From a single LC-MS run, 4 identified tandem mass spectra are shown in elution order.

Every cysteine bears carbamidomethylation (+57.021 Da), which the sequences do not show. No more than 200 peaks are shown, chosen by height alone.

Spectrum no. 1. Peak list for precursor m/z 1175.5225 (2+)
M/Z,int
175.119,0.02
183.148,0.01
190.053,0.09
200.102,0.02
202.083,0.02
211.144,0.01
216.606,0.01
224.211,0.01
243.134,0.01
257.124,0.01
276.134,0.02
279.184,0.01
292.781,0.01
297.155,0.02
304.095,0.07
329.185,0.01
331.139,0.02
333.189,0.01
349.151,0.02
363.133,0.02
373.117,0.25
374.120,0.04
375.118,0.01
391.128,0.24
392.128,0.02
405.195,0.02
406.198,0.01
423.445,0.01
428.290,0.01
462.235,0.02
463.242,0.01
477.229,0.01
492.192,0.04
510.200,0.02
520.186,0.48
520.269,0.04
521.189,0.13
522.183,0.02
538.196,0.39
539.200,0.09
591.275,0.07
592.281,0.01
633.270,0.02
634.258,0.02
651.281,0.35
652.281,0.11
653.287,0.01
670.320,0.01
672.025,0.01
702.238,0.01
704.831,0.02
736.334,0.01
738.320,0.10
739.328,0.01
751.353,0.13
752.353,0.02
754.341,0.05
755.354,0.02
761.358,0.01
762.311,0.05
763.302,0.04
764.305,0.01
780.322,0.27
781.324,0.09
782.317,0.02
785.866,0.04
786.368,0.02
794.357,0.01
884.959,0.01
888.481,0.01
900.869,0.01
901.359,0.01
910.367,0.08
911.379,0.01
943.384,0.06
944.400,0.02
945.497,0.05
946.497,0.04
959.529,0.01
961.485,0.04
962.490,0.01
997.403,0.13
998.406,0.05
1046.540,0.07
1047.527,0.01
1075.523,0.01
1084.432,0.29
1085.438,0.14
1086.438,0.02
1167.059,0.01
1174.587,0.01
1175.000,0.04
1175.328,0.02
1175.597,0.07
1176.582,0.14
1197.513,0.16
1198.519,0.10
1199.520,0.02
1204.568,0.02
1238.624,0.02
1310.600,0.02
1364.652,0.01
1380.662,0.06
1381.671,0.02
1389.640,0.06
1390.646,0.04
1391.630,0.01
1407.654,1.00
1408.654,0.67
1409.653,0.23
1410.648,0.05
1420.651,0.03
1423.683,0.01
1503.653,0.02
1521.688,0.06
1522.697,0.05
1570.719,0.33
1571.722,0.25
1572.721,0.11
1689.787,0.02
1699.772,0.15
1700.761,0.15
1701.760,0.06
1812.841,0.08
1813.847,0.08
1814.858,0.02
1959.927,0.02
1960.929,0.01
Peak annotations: y1 +R at 175.119, y3 +SA at 333.189, y7 at 738.320, y9 +GD at 910.367, y10 +S at 997.403, y11 +S at 1084.432, y12 +L at 1197.513, y13 +I at 1310.600, y14 +P at 1407.654, y15 +Y at 1570.719, y15 2+ at 785.866, y17 +LE at 1812.841, y18 +F at 1959.927, b1 +(ac)-M(ox) at 190.053, b2 +N at 304.095, b3 +S at 391.128, b4 +F at 538.196, b5 +L at 651.281, b6 +E at 780.322, b7 +Y at 943.384, y14-H2O at 1389.640, b3-H2O at 373.117, b4-H2O at 520.186, b5-H2O at 633.270, b5-NH3 at 634.258, b6-H2O at 762.311, b6-NH3 at 763.302, a3 at 363.133, a4 at 510.200, internal PI-CO at 183.148, internal NS at 202.083, internal PI at 211.144, internal LE at 243.134, internal NSF-H2O at 331.139, internal NSF at 349.151, internal LEY at 406.198, internal NSFL at 462.235, b3-H2O iso1 at 374.120, b3 iso1 at 392.128, internal NSFL iso1 at 463.242, b4-H2O iso1 at 521.189, b4 iso1 at 539.200, b5 iso1 at 652.281, b5 iso2 at 653.287, y7 iso1 at 739.328, b6-NH3 iso1 at 764.305, b6 iso1 at 781.324, y15 2+ iso1 at 786.368, y10 iso1 at 998.406, y11 iso1 at 1085.438, y11 iso2 at 1086.438, y12 iso1 at 1198.519, y12 iso2 at 1199.520, y14-H2O iso1 at 1390.646, y14 iso1 at 1408.654, y14 iso2 at 1409.653, y14 iso3 at 1410.648, y15 iso1 at 1571.722, y15 iso2 at 1572.721, y17 iso1 at 1813.847, y17 iso2 at 1814.858, y18 iso1 at 1960.929
Top hit: (ac)-M(ox)NSFLEYPILSSGDSGTCSAR
Estimated probability: 95%
Modifications: acetylation on the N-terminus and oxidation on M1

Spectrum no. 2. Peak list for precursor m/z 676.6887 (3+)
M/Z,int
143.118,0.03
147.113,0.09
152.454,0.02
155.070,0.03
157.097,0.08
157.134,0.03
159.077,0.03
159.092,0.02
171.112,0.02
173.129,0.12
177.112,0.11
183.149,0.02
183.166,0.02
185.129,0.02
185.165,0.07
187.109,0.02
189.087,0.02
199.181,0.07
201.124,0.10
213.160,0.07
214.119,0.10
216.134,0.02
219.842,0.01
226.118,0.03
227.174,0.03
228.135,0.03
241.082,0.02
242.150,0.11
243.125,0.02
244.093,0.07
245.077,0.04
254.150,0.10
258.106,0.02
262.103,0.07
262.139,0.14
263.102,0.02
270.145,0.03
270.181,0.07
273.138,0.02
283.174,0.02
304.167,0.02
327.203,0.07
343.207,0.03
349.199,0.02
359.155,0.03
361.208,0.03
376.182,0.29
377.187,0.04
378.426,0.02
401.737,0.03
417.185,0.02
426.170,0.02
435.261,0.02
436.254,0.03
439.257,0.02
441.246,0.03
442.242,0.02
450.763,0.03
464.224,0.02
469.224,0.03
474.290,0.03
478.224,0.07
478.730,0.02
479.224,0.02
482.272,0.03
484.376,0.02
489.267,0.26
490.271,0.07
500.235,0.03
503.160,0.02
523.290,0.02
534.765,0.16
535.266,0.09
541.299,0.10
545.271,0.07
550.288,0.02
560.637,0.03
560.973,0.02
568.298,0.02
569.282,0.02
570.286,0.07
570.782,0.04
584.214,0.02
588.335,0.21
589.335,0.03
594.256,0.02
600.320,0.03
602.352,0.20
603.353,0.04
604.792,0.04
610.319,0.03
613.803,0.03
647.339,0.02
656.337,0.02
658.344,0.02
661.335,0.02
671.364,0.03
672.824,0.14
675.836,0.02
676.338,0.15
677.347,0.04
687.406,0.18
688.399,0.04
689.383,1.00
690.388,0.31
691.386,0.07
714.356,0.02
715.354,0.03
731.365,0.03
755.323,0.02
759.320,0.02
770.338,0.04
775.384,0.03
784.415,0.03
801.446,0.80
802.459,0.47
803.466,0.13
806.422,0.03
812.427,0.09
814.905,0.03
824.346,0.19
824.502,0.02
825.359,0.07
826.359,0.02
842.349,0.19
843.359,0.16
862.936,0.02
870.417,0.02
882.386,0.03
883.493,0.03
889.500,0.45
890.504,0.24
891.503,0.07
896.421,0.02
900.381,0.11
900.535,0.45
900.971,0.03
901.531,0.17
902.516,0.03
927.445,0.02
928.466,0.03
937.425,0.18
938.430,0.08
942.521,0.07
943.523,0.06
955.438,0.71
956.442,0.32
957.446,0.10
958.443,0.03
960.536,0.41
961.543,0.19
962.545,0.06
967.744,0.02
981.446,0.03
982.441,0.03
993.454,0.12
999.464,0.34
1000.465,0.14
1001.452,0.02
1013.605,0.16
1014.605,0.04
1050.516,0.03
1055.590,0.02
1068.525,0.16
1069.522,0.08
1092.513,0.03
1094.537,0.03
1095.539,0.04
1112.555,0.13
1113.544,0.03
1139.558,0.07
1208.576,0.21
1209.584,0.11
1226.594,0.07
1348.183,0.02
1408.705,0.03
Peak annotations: y1 +K at 147.113, y2 +D at 262.139, y3 +N at 376.182, y4 +L at 489.267, y5 +L at 602.352, y6 +S at 689.383, y7 2+ +I at 401.737, y8 +S at 889.500, y9 +A at 960.536, b2 +(pyro)-QE at 241.082, b7 at 755.323, b8 +S at 842.349, b9 +L at 955.438, b9 2+ at 478.224, b10 +L at 1068.525, b10 2+ at 534.765, b11 +A at 1139.558, b11 2+ at 570.286, b12 +S at 1226.594, b12 2+ at 613.803, y3-NH3 at 359.155, y9-H2O at 942.521, b8-H2O at 824.346, b9-H2O at 937.425, b10-H2O at 1050.516, b12-H2O at 1208.576, b12-H2O 2+ at 604.792, b13-H2O 2+ at 661.335, b14-H2O at 1408.705, a9 at 927.445, internal LA-CO at 157.134, internal AS at 159.077, internal SL-CO at 173.129, internal LA at 185.129, internal LL-CO at 199.181, internal SL at 201.124, internal SK at 216.134, internal LL at 227.174, internal LN at 228.135, y3 iso1 at 377.187, y4 iso1 at 490.271, b10 2+ iso1 at 535.266, b11 2+ iso1 at 570.782, y5 iso1 at 603.353, y6 iso1 at 690.388, y6 iso2 at 691.386, b8 iso1 at 843.359, y8 iso1 at 890.504, y8 iso2 at 891.503, b9-H2O iso1 at 938.430, y9-H2O iso1 at 943.523, b9 iso1 at 956.442, b9 iso2 at 957.446, b9 iso3 at 958.443, y9 iso1 at 961.543, y9 iso2 at 962.545, b10 iso1 at 1069.522, b12-H2O iso1 at 1209.584
Top hit: (pyro)-QESSKPDSLLASISLLNDK
Estimated probability: 99%
Modifications: cyclisation to pyroglutamate on the N-terminus

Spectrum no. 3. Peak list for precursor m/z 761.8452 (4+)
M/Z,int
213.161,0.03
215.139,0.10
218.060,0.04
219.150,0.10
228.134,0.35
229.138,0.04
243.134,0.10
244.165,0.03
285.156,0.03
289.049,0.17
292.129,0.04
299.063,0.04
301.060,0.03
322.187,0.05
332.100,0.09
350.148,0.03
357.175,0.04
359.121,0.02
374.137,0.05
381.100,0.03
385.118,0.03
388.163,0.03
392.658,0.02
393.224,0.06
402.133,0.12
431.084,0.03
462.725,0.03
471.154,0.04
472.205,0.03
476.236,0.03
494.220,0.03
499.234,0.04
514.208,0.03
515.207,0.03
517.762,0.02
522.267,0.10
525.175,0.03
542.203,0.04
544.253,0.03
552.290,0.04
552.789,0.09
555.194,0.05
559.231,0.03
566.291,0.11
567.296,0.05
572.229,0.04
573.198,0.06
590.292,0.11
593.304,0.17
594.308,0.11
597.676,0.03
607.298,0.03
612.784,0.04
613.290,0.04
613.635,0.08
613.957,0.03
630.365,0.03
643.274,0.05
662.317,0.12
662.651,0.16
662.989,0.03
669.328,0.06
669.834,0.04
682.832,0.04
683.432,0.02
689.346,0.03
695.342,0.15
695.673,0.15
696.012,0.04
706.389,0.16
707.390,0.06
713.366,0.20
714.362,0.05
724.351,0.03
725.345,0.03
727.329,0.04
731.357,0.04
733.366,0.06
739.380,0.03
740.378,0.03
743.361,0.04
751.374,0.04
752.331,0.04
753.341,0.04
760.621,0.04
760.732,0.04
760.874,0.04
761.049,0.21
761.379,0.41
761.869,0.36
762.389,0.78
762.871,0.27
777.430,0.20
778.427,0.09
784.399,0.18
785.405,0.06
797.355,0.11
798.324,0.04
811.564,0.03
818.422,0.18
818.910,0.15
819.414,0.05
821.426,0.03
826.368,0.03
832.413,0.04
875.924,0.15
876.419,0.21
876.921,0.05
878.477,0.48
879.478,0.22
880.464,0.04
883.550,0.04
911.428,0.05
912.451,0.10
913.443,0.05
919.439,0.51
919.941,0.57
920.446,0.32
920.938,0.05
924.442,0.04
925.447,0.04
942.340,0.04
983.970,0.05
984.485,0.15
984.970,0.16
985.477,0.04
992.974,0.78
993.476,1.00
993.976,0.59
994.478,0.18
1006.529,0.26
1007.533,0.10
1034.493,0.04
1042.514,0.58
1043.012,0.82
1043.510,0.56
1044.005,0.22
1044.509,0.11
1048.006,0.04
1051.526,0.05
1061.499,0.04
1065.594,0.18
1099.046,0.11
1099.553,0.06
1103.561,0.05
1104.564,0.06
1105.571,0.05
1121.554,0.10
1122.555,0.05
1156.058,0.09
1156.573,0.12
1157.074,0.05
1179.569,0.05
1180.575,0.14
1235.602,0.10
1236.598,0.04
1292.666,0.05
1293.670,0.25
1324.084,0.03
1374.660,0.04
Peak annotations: y2 +FR at 322.187, y7 at 924.442, y7 2+ at 462.725, y8 +H at 1061.499, y9 2+ +Y at 612.784, y10 2+ +L at 669.328, y11 2+ +Q at 733.366, y14 2+ +DLG at 875.924, y15 2+ +S at 919.439, y16 2+ +F at 992.974, y16 3+ at 662.317, y17 2+ +V at 1042.514, y17 3+ at 695.342, y18 2+ +I at 1099.046, y19 2+ +N at 1156.058, y11-H2O 2+ at 724.351, y16-H2O 2+ at 983.970, internal LNG at 285.156, internal NGC at 332.100, internal ELN at 357.175, internal CNI at 388.163, y9 2+ iso1 at 613.290, y16 3+ iso1 at 662.651, y16 3+ iso2 at 662.989, y10 2+ iso1 at 669.834, y17 3+ iso1 at 695.673, y17 3+ iso2 at 696.012, y14 2+ iso1 at 876.419, y14 2+ iso2 at 876.921, y15 2+ iso1 at 919.941, y15 2+ iso2 at 920.446, y7 iso1 at 925.447, y16 2+ iso1 at 993.476, y16 2+ iso2 at 993.976, y16 2+ iso3 at 994.478, y17 2+ iso1 at 1043.012, y17 2+ iso2 at 1043.510, y17 2+ iso3 at 1044.005, y18 2+ iso1 at 1099.553
Top hit: CELNGCNIVFSDLGQLYHHEAQHFR
Estimated probability: 90%
Modifications: only the fixed ones

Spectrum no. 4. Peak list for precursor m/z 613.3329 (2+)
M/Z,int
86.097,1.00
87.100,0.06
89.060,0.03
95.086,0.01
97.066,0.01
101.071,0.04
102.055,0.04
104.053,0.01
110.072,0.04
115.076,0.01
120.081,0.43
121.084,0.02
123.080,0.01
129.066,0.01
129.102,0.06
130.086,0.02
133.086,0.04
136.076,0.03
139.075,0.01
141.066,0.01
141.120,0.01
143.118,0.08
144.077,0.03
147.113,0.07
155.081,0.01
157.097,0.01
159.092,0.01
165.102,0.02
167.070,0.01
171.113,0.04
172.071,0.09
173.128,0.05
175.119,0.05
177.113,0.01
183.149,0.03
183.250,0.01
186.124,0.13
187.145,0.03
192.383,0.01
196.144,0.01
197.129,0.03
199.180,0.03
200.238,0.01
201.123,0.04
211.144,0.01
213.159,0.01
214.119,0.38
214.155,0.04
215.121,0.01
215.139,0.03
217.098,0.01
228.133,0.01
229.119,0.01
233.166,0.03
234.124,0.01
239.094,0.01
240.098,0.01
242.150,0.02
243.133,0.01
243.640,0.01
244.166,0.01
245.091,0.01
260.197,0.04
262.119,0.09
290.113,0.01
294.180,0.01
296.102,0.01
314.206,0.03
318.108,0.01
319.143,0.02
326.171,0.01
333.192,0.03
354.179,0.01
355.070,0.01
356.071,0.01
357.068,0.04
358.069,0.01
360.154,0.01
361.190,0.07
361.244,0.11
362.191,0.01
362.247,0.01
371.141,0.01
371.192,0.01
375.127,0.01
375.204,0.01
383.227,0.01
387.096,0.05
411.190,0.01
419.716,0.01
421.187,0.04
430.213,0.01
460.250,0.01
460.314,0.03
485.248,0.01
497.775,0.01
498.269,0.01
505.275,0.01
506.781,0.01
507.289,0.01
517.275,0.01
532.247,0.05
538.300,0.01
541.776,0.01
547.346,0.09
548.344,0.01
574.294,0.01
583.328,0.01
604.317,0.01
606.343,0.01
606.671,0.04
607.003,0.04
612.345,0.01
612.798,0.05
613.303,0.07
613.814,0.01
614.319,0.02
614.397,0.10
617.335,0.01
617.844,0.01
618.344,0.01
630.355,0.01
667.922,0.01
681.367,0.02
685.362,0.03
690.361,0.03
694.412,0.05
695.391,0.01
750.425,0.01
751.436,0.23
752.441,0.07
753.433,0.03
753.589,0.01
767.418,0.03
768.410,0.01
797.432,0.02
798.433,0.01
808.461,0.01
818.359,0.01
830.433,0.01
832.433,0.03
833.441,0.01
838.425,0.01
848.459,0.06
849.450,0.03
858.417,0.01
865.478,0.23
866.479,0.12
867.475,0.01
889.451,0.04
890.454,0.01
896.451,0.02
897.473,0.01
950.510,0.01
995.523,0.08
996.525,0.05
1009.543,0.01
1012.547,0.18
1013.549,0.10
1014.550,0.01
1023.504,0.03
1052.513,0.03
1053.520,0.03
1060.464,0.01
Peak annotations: y1 +K at 147.113, y2 +L at 260.197, y3 +T at 361.244, y4 +V at 460.314, y5 +S at 547.346, y6 +F at 694.412, y7 +G at 751.436, y8 +N at 865.478, y9 +F at 1012.547, y9 2+ at 506.781, b2 +(carb)-GI at 214.119, b3 +F at 361.190, b5 +NG at 532.247, y1-H2O at 129.102, y1-NH3 at 130.086, y8-NH3 at 848.459, y9-NH3 at 995.523, y9-H2O 2+ at 497.775, y9-NH3 2+ at 498.269, a2 at 186.124, a3 at 333.192, internal NG-CO at 144.077, internal NG at 172.071, internal VT-CO at 173.128, internal TL-CO at 187.145, internal TL-H2O at 197.129, internal VT at 201.123, internal TL at 215.139, internal FN-CO at 234.124, internal FN at 262.119, internal VTL at 314.206, internal FNG at 319.143, internal IFN at 375.204, Imm-L/I at 86.097, Imm-F at 120.081, Imm-L/I iso1 at 87.100, Imm-F iso1 at 121.084, b2 iso1 at 215.121, b3 iso1 at 362.191, y3 iso1 at 362.247, y7 iso1 at 752.441, y8 iso1 at 866.479, y8 iso2 at 867.475, y9-NH3 iso1 at 996.525, y9 iso1 at 1013.549, y9 iso2 at 1014.550
Top hit: (carb)-GIFNGFSVTLK
Estimated probability: 99%
Modifications: carbamylation on the N-terminus

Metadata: The sample under study is from Homo sapiens. His10-SUMO-2 conjugates purified in one step under denaturing conditions, digested, and analysed by label-free LC-MS/MS on a Q Exactive. Conditions of this sample: strain: U2OS; treatment: hydroxyurea; time: 24 h; extract: His10-SUMO-2 conjugate purification (denaturing). Cleaved with trypsin. The peptide ions were fragmented by HCD.